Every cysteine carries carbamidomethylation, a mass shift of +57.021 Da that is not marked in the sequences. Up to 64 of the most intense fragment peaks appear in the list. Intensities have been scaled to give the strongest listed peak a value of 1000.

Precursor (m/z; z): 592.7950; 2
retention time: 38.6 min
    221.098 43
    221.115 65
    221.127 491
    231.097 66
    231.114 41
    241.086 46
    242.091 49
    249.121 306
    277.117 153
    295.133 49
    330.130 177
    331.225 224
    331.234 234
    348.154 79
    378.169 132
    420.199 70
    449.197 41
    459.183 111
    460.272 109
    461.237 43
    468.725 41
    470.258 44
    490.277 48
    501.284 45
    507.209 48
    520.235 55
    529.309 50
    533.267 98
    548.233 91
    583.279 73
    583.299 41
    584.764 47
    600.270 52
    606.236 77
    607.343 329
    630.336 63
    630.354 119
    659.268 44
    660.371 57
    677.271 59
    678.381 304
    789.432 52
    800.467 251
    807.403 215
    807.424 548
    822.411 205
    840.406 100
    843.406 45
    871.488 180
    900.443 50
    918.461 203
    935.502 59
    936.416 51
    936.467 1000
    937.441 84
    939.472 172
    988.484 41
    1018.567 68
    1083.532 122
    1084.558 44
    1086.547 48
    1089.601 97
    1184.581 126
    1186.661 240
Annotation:
331.234 → y3
460.272 → y4
607.343 → y5
678.381 → y6
807.424 → y7
936.467 → y8
1083.532 → y9
249.121 → b2
378.169 → b3
507.209 → b4
660.371 → y6-18
918.461 → y8-18
533.267 → y9-18^2
231.114 → b2-18
221.127 → a2
1184.581 → parent
277.117 → internal FE
330.130 → internal EEA
348.154 → internal EAF
461.237 → internal FEAI
Assignment: TFEEAFEAIK - 0.99
PTMs: none | Elemental formula: C55H81N11O18 | Calculated mass: 1183.5761 Da | Precursor error: -0.6 ppm | Intensity explained: 55% | Cleavages seen: 7 of 9 | Protein: prephenate dehydratase (CCNA_03028, A0A0H3CAK0) | Location: 35-44 | Observed mass: 1183.575 Da | Order not shown by the fragments: A8-K10

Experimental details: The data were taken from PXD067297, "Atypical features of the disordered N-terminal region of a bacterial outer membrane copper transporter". Material from Caulobacter vibrioides NA1000 was analysed. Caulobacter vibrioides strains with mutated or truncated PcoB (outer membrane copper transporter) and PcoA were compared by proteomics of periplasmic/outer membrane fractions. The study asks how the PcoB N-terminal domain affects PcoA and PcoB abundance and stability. Sample details: strain: NA1000; medium: PYE. Digested with trypsin. The instrument was timsTOF Pro.